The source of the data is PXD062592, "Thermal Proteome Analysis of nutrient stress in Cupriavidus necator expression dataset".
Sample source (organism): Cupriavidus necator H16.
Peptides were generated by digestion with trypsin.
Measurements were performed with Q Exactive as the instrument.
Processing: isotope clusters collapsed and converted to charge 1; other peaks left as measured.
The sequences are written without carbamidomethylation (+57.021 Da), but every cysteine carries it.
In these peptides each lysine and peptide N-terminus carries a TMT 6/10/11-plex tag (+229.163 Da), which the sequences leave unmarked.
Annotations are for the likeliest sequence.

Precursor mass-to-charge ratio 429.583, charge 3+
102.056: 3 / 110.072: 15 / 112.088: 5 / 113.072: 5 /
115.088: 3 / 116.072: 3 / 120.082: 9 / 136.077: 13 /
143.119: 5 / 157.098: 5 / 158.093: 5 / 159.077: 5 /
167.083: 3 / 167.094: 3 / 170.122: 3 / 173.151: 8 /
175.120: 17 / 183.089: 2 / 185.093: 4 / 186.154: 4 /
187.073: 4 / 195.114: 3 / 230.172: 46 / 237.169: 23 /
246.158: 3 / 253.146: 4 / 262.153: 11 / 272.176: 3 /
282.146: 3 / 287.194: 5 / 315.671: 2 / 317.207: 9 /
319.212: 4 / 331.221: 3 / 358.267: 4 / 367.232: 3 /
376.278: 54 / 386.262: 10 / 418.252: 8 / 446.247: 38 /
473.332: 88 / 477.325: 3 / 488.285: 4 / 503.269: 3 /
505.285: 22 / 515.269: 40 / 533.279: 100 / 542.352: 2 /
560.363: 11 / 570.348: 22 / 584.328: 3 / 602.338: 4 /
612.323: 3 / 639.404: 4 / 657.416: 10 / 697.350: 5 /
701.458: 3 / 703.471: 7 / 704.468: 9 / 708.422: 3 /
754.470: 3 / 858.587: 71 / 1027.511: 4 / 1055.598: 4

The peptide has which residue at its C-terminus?
K (lysine).

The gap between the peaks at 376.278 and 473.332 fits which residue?
The gap amounts to 97.054; the matching residue is proline (P) at residue mass 97.053.

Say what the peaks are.
102.056 (imm(E)), 157.098 (internal SP-CO), 167.083 (internal SP-H2O), 185.093 (internal SP), 195.114 (internal PP), 230.172 (intact tag), 237.169 (y2^2), 282.146 (internal SPP), 317.207 (b1), 358.267 (y1-H2O), 376.278 (y1), 418.252 (a2), 446.247 (b2), 473.332 (y2), 505.285 (a3), 515.269 (b3-H2O), 533.279 (b3), 542.352 (y3-H2O), 560.363 (y3), 612.323 (b4-H2O), 639.404 (y4-H2O), 657.416 (y4), 754.470 (y5)

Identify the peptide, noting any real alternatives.
SESPPSPK (confident, 99%)